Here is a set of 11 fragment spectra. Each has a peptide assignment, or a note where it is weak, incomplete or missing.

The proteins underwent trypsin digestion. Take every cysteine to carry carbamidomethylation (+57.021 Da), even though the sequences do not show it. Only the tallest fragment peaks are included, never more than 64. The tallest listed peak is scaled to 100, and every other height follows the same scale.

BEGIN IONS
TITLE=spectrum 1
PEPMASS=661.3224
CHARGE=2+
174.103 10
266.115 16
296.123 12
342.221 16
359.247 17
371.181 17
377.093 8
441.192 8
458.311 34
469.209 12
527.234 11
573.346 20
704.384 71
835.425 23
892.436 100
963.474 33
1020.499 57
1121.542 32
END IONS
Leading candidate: EATGAGMMDVK[Propionyl]R
Probability correct: 90%
Calculated monoisotopic mass: 1320.6166 Da
Fragment annotation:
342.22 → y2-NH3
359.25 → y2
458.31 → y3
469.21 → b6-H2O
573.35 → y4
704.38 → y5
835.43 → y6
892.44 → y7
963.47 → y8
1020.50 → y9
1121.54 → y10

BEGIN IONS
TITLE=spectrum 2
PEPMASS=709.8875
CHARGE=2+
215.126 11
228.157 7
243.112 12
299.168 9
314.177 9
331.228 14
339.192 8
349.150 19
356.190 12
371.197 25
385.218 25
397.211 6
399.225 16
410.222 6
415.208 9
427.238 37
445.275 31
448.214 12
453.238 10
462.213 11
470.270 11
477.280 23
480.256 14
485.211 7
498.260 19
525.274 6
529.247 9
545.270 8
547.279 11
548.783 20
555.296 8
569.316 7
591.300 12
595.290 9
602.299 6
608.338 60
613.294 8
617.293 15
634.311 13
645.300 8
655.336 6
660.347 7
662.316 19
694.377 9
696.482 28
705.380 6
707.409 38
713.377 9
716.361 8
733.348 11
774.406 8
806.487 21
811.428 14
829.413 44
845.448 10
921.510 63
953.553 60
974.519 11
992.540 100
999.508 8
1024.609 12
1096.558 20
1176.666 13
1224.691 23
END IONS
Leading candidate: GGGAK[Propionyl]ADVVYNALK
Probability correct: 90%
Calculated monoisotopic mass: 1417.7565 Da
Fragment annotation:
243.11 → b4
331.23 → y3
349.15 → int(YNA)
397.21 → b9-H2O++
427.24 → b5
445.28 → y4
470.27 → a6
480.26 → b6-H2O
498.26 → b6
595.29 → b7-H2O
608.34 → y5
613.29 → b7
707.41 → y6
806.49 → y7
811.43 → b9
921.51 → y8
974.52 → y9-H2O
992.54 → y9
1176.67 → y10

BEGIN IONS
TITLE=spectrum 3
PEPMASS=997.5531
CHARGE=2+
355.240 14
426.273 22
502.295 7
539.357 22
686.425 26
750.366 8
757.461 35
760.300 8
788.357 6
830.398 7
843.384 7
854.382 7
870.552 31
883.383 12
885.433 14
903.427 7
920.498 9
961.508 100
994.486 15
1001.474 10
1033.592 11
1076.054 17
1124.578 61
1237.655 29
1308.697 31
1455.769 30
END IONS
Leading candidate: AVK[Propionyl]ALFALYPLLQGDYR
Probability correct: 40%
Fragment annotation:
355.24 → b3
426.27 → b4
539.36 → b5
686.43 → b6
757.46 → b7
870.55 → b8
961.51 → y8
1124.58 → y9
1237.66 → y10
1308.70 → y11
1455.77 → y12

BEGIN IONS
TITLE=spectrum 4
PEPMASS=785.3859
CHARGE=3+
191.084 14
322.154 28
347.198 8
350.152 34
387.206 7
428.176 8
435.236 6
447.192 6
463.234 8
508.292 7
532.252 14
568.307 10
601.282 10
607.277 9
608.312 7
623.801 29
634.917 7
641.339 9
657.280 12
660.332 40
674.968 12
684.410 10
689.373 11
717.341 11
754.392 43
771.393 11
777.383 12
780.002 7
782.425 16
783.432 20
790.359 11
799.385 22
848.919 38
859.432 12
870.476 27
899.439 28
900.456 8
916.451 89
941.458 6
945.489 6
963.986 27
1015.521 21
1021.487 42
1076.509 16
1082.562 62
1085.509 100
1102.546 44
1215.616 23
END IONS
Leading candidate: ALGADETVNYTHPDWPK[Propionyl]EVR
Probability correct: 30%
Fragment annotation:
684.41 → y5
799.39 → y12++
848.92 → y13++
870.48 → y6
899.44 → y14++
963.99 → y15++
1021.49 → y16++
1076.51 → y18-H2O++
1082.56 → y8
1085.51 → y18++

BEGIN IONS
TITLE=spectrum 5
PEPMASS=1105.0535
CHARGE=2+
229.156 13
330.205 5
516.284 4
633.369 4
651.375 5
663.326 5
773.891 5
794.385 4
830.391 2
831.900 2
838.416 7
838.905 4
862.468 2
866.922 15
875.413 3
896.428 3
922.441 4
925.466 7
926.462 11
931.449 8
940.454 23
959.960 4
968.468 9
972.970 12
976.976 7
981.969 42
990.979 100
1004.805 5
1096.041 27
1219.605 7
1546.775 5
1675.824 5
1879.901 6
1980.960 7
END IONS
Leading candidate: LHVLSTPNQDNPVMEGFTPI
Probability correct: 90%
Calculated monoisotopic mass: 2208.0885 Da
Fragment annotation:
229.16 → y2
330.21 → y3
516.28 → y5-H2O
633.37 → b6-H2O
651.38 → b6
663.33 → y6
773.89 → b14++
794.39 → y7
838.42 → b15++
862.47 → b8
866.92 → b16++
931.45 → b17-H2O++
940.45 → b17++
981.97 → b18-H2O++
990.98 → b18++
1096.04 → p-H2O++
1219.61 → b11
1546.78 → b14
1675.82 → b15
1879.90 → b17
1980.96 → b18

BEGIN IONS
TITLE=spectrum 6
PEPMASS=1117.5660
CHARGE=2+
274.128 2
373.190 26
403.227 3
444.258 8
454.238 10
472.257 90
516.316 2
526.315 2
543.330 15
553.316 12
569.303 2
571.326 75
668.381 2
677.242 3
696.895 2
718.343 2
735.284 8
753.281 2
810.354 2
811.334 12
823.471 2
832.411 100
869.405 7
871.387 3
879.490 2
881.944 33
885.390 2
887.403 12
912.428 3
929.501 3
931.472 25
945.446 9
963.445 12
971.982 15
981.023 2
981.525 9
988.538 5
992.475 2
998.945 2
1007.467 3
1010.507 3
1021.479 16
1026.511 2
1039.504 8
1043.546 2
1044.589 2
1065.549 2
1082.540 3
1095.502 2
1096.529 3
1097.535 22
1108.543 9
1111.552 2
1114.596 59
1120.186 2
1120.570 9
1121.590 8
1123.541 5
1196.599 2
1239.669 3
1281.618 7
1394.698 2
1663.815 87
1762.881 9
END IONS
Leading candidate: SWVVVPGDLSEGEYSLLDLR
Probability correct: 99%
Calculated monoisotopic mass: 2233.1267 Da
Fragment annotation:
373.19 → b3
403.23 → y3
444.26 → a4
454.24 → b4-H2O
472.26 → b4
516.32 → y4
543.33 → a5
553.32 → b5-H2O
571.33 → b5
668.38 → b6
832.41 → y15++
879.49 → y7
881.94 → y16++
931.47 → y17++
981.02 → y18++
1065.55 → y9
1108.54 → p-H2O++
1281.62 → y11
1394.70 → y12
1663.82 → y15
1762.88 → y16

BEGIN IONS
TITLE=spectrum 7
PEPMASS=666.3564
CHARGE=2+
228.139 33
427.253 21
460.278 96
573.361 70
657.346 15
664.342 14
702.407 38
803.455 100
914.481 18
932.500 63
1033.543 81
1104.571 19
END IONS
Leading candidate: VGAATETELK[Propionyl]EK
Probability correct: 85%
Calculated monoisotopic mass: 1330.6980 Da
Fragment annotation:
228.14 → b3
460.28 → y3
573.36 → y4
657.35 → p-H2O++
702.41 → y5
803.46 → y6
914.48 → y7-H2O
932.50 → y7
1033.54 → y8
1104.57 → y9

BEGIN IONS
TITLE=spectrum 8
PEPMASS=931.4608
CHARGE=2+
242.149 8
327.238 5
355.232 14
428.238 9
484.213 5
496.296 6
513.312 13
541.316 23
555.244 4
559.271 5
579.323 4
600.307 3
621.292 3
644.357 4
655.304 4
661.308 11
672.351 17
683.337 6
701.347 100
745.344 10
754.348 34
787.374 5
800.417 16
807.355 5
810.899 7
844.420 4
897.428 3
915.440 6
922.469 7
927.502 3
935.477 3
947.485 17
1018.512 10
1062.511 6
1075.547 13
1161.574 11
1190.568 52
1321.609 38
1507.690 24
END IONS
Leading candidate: AGLIWMN[Deamidated]GAFVPQEEAK
Probability correct: 99%
Calculated monoisotopic mass: 1860.9080 Da
Fragment annotation:
242.15 → b3
327.24 → a4
355.23 → b4
541.32 → b5
555.24 → int(PQEEA)
644.36 → a6
661.31 → y12++
672.35 → b6
683.34 → y6-H2O
701.35 → y6
745.34 → y13-H2O++
754.35 → y13++
787.37 → b7
800.42 → y7
810.90 → y14++
897.43 → b9-H2O
915.44 → b9
922.47 → p-H2O++
947.49 → y8
1018.51 → y9
1062.51 → b10
1075.55 → y10
1161.57 → b11
1190.57 → y11
1321.61 → y12
1507.69 → y13

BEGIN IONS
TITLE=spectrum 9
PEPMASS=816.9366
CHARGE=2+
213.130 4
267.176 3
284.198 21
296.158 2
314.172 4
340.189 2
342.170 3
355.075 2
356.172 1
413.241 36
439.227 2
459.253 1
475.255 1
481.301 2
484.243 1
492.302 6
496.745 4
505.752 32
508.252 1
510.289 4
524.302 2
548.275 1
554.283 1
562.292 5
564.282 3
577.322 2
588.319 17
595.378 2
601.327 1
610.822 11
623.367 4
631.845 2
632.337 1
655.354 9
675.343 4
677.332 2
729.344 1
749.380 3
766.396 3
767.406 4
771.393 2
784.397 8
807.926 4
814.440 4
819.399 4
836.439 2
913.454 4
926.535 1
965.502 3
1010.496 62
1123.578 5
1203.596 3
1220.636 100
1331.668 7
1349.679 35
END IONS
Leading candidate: VK[Propionyl]EPLPEEYGFLR
Probability correct: 90%
Calculated monoisotopic mass: 1631.8559 Da
Fragment annotation:
284.20 → b2
314.17 → int(K[Propionyl]E)
340.19 → int(EPL)
413.24 → b3
492.30 → y4
496.75 → y8-H2O++
505.75 → y8++
510.29 → b4
562.29 → y9++
610.82 → y10++
623.37 → b5
655.35 → y5
675.34 → y11++
729.34 → int(PLPEEY)
766.40 → y6-H2O
767.41 → y12++
784.40 → y6
807.93 → p-H2O++
913.45 → y7
1010.50 → y8
1123.58 → y9
1203.60 → y10-NH3
1220.64 → y10
1331.67 → y11-H2O
1349.68 → y11

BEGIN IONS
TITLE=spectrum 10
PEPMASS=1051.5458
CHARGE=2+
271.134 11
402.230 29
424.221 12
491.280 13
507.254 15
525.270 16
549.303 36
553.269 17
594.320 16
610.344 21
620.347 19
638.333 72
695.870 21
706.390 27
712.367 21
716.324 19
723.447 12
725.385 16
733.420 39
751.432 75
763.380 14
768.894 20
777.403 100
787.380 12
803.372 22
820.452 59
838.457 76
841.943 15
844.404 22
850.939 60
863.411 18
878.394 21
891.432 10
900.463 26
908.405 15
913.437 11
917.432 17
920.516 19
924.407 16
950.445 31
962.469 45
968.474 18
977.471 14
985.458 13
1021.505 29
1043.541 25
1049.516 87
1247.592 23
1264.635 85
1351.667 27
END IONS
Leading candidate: FLTYLLSPQAQQYFVGNI
Probability correct: 90%
Calculated monoisotopic mass: 2101.0884 Da
Fragment annotation:
402.23 → y4
507.25 → b4-H2O
525.27 → b4
549.30 → y5
553.27 → int(PQAQQ)
620.35 → b5-H2O
712.37 → y6
723.45 → a6
733.42 → b6-H2O
751.43 → b6
820.45 → b7-H2O
838.46 → b7
968.47 → y8
1247.59 → y11-NH3
1264.64 → y11
1351.67 → y12

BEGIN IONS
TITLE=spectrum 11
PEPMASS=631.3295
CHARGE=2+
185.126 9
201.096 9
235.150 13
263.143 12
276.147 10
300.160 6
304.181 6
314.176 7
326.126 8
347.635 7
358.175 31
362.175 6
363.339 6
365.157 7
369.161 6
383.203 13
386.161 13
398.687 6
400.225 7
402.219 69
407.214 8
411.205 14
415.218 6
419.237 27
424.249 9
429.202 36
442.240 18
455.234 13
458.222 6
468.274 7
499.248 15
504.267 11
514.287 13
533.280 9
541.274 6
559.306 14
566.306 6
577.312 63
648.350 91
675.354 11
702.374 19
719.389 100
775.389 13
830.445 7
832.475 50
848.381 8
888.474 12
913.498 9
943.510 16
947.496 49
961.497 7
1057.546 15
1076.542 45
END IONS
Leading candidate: ALEDLAAGTPFR as its M+1 isotope
Probability correct: 99%
Calculated monoisotopic mass: 1259.6510 Da
Fragment annotation:
185.13 → b2
304.18 → y2-H2O
314.18 → b3
402.22 → y3-NH3
419.24 → y3
429.20 → b4
559.31 → y5-H2O
577.31 → y5
648.35 → y6
702.37 → y7-NH3
719.39 → y7
832.48 → y8
947.50 → y9
1076.54 → y10